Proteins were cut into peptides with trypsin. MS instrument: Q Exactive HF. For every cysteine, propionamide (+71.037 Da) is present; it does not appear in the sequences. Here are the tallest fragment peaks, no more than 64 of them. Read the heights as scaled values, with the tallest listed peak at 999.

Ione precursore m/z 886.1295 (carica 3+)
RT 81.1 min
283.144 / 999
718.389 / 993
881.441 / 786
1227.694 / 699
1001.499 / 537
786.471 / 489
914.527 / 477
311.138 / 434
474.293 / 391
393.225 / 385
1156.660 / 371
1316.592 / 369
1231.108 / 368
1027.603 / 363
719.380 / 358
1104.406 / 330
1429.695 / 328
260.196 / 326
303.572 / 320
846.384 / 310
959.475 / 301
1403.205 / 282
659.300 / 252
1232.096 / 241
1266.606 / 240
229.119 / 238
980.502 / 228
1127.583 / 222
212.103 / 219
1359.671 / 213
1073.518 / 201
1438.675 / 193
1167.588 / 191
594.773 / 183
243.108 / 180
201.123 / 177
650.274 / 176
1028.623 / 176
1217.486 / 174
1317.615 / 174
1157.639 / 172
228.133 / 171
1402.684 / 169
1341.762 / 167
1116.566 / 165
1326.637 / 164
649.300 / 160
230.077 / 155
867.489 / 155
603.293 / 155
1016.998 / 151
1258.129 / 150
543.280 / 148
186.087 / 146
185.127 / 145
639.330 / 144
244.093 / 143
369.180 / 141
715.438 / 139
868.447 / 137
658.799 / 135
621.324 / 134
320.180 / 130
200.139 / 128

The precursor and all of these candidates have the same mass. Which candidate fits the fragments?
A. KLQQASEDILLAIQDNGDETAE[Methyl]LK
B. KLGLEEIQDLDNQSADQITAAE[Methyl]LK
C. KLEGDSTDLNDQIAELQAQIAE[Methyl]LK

KLEGDSTDLNDQIAELQAQIAE[Methyl]LK, listed as C.

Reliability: 90%
Explained peaks: y2 at 260.196; y4 at 474.293; b5 at 543.280; b11++ at 594.773; b12++ at 658.799; y6 at 715.438; y7 at 786.471; b8 at 846.384; y8 at 914.527; b9 at 959.475; y9 at 1027.603; b10 at 1073.518; b21++ at 1127.583; y10 at 1156.660; y11 at 1227.694; b12 at 1316.592; b13 at 1429.695